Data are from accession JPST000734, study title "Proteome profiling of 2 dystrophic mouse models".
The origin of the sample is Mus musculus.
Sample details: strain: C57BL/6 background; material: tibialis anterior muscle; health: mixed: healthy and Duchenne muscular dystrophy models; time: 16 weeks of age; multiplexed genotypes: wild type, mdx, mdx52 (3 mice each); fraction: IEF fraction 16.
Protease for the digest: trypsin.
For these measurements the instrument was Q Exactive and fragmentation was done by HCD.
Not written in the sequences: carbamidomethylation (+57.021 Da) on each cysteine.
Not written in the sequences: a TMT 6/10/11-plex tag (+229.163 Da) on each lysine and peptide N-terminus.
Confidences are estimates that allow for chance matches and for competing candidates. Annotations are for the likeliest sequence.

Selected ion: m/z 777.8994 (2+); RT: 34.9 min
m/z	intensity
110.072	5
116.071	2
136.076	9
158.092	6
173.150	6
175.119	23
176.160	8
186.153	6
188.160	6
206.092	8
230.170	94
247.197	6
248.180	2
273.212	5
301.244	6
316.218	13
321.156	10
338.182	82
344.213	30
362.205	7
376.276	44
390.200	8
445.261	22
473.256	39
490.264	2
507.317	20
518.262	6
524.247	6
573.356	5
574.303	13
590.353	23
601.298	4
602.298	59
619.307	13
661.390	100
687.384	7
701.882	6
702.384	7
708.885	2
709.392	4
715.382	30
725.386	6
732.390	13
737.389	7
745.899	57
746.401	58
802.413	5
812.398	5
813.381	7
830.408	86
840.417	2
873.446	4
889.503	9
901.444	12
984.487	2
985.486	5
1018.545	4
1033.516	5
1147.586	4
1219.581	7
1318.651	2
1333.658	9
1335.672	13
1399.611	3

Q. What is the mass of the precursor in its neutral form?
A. It is 1553.784 Da, since (m/z − 1.00728) × 2 gives that value.

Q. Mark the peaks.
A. 230.170 [cleaved tag] | 316.218 [a1] | 344.213 [b1] | 376.276 [y1] | 445.261 [a2] | 473.256 [b2] | 507.317 [y2] | 574.303 [a3] | 590.353 [y3-CH4SO] | 602.298 [b3] | 661.390 [y4-CH4SO] | 687.384 [a4] | 715.382 [b4] | 725.386 [y4] | 745.899 [prec-CH4SO^2] | 746.401 [prec-CH4SO^2 13C] | 802.413 [a5] | 812.398 [b5-H2O] | 813.381 [b5-NH3] | 830.408 [b5] | 840.417 [y5] | 873.446 [a6] | 889.503 [y6-CH4SO] | 901.444 [b6] | 984.487 [b7-CH4SO] | 1018.545 [y7-CH4SO] | 1147.586 [y8-CH4SO]

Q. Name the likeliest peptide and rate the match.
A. NEELDAM[Oxidation]MK [99%]